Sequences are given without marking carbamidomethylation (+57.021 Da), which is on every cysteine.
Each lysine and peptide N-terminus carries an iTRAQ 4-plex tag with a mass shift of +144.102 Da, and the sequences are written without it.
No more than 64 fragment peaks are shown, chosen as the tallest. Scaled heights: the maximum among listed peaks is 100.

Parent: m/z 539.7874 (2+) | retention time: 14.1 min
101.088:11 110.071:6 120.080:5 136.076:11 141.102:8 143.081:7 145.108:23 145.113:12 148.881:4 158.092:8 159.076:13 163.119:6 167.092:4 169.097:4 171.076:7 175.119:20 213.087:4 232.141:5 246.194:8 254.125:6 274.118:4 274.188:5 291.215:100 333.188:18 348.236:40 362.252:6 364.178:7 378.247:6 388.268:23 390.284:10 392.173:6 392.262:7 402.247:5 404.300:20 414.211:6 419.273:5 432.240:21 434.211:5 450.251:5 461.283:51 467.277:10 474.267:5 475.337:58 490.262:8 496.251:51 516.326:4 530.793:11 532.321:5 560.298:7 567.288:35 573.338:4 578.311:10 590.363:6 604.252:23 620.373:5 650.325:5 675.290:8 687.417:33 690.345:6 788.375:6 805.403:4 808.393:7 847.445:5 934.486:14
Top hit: SCPDAIK
How sure: 90%
Modifications: only the fixed ones; Precursor mass error: -12.0 ppm; Explained intensity: 37%; Cleavages seen: 6 of 6; From protein: CD9 antigen (CD9, P21926); Position in protein: 180-186; Organism: Homo sapiens; Measured neutral mass: 1077.560 Da
Ions assigned:
- 291.22: y1
- 475.34: y3
- 687.42: y5
- 604.25: b4
- 145.11: whole tag
- 404.30: y2
- 530.79: parent-H2O 2+
- 675.29: b5
- 364.18: a2
- 392.17: b2
- 590.36: y4
- 788.38: b6
- 847.45: y6
- 232.14: b1
- 274.19: y1-NH3
- 573.34: y4-NH3

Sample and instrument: Derived from Homo sapiens. Recorded for this sample: material: brain vessel tissue; groups in itraq mix: control and three intracranial aneurysm subgroups (pooled). The peptides come from proteins digested with trypsin. MS instrument: LTQ Orbitrap | fragmentation: HCD.